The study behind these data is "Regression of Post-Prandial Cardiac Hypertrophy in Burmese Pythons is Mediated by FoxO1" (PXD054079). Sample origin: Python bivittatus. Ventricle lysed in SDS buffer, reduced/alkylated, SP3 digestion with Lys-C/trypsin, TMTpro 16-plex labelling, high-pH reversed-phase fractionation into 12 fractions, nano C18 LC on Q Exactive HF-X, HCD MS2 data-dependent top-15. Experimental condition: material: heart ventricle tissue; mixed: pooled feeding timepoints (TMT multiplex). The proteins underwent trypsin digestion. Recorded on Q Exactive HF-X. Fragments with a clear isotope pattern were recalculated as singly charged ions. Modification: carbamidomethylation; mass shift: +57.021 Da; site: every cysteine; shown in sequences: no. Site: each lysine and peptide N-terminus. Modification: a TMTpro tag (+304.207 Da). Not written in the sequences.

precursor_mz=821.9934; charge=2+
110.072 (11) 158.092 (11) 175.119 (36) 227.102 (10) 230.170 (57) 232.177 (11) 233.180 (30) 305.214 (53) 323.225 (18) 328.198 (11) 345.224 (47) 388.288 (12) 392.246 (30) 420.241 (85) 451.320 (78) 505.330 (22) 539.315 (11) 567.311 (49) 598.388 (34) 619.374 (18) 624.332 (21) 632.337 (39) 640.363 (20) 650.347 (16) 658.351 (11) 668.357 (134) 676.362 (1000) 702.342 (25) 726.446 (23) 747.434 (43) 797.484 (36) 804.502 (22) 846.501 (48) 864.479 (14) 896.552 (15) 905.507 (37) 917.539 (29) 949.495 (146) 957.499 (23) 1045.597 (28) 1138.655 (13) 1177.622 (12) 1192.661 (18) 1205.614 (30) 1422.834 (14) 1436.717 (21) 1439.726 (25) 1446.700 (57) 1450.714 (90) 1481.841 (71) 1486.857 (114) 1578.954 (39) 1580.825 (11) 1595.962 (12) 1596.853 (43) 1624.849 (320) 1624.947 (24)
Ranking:
* SINQVAQFK (0.90)
Molecular formula: C62[13C]14H125N15[15N]4O20 | Precursor mass error: +1.4 ppm | Cleavages seen: 8 of 8 | Species: Python bivittatus | Observed mass: 1641.972 Da | Residues whose order the peaks leave open: none
Identified fragments:
451.320 y1
598.388 y2
726.446 y3
797.484 y4
896.552 y5
1138.655 y7
392.246 b1
505.330 b2
619.374 b3
747.434 b4
846.501 b5
917.539 b6
1045.597 b7
1192.661 b8
305.214 cleaved tag